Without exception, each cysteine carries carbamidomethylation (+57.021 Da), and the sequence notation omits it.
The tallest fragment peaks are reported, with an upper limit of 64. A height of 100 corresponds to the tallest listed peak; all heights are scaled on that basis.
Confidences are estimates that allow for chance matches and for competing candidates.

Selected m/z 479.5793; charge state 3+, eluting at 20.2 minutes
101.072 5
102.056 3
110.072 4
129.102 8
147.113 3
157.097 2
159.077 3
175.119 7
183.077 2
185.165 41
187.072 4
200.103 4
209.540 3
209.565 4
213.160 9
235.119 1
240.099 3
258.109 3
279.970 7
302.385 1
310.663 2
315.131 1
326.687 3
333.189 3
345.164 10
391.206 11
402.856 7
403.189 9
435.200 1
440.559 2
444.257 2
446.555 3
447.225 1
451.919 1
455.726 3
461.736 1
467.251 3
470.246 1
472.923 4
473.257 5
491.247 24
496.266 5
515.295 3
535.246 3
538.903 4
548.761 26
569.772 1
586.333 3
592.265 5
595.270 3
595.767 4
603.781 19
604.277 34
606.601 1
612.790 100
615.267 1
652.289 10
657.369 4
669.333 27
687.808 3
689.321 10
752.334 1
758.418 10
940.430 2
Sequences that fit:
1. VIQDAEERPHSR (0.99)
Elemental formula: C59H97N21O21; Share of listed intensity explained: 67%; Backbone bonds with an ion: 9 of 11; Protein: Serine/threonine-protein kinase PLK4 (PLK4, O00444); Location: 360-371; Observed mass: 1435.716 Da
Peaks accounted for:
Q immonium: 101.072
E immonium: 102.056
H immonium: 110.072
internal DA-CO: 159.077
y1: 175.119
a2: 185.165
internal DA: 187.072
b2: 213.160
internal PH: 235.119
internal QDA: 315.131
y5(2+): 326.687
y6(2+): 391.206
y11(3+): 446.555
y7(2+): 455.726
y8(2+): 491.247
y4: 496.266
y9(2+): 548.761
y10-H2O(2+): 603.781
y10-NH3(2+): 604.277
y10(2+): 612.790
y11(2+): 669.333

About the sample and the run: Species: Homo sapiens. The sample: material: cultured breast cancer cells. Digestion of the proteins employed trypsin. These are HCD spectra.